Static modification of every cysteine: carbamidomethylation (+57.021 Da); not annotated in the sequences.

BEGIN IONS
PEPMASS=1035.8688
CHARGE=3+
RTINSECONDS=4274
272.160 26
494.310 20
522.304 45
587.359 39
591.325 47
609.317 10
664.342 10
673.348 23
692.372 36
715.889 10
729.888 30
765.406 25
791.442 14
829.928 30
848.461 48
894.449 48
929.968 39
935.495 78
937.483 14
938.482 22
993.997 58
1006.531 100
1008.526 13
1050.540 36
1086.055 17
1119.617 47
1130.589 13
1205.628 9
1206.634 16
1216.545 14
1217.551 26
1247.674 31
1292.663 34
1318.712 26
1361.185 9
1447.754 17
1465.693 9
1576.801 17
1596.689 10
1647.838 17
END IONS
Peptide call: SLAIHPATTTHSQLAEEAQLASGVTPGYVR [99%]
Modifications: none | Error: -1.4 ppm | Matched intensity: 84% | Neutral mass: 3104.585 Da
Interpreted peaks: 591.325: y5 | 692.372: y6 | 848.461: y8 | 935.495: y9 | 1006.531: y10 | 1119.617: y11 | 1247.674: y12 | 1318.712: y13 | 1447.754: y14 | 1576.801: y15 | 1647.838: y16 | 1292.663: y25++ | 1361.185: y26++ | 272.160: b3 | 522.304: b5 | 791.442: b8 | 1130.589: b11 | 609.317: b12++ | 673.348: b13++ | 729.888: b14++ | 765.406: b15++ | 829.928: b16++ | 894.449: b17++ | 929.968: b18++ | 993.997: b19++ | 1050.540: b20++ | 1086.055: b21++ | 664.342: b13-H2O++ | 494.310: a5

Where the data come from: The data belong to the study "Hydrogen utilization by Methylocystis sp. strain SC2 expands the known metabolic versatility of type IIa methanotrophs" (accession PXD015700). The sample derives from Methylocystis hydrogenophila. Sample conditions: strain: SC2; material: cells. Digestion of the proteins employed trypsin. Instrument used: Q Exactive.